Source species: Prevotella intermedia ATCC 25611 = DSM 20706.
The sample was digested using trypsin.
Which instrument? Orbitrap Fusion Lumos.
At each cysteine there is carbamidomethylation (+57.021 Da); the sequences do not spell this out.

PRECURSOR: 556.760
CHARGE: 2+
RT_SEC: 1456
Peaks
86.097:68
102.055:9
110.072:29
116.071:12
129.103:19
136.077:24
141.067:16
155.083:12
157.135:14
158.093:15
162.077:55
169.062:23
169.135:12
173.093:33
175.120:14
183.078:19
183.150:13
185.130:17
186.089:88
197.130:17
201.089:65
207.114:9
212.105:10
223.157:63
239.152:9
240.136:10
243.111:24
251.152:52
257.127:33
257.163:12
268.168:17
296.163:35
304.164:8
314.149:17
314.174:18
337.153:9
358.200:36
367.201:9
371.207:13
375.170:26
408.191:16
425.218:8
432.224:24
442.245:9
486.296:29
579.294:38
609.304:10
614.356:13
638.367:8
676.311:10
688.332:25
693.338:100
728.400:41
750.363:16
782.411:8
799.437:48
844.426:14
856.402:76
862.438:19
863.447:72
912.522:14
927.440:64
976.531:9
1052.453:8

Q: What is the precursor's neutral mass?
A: M = (m/z − 1.00728) × 2 = 1111.505 Da.

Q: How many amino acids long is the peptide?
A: 9 residues long.

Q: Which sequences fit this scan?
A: ANAYNFQER (prob. 0.99)

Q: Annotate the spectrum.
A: y5 (693.338), b2 (186.089), y6 (856.402), y7 (927.440), y4 (579.294), b3 (257.127), immonium Y (136.077), y3 (432.224), b2-NH3 (169.062), a2 (158.093), y1 (175.120), y5-NH3 (676.311), immonium E (102.055), y2 (304.164)

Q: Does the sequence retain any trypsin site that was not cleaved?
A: No missed cleavages.

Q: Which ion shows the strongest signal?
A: m/z 693.338 is y5: the last 5 residues (NFQER), charge 1+.

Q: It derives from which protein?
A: SPOR domain-containing protein (PIOMA14_I_0526, A0A0S3UHU6), residues 120 to 128; it is shared, with other genes numbering 6.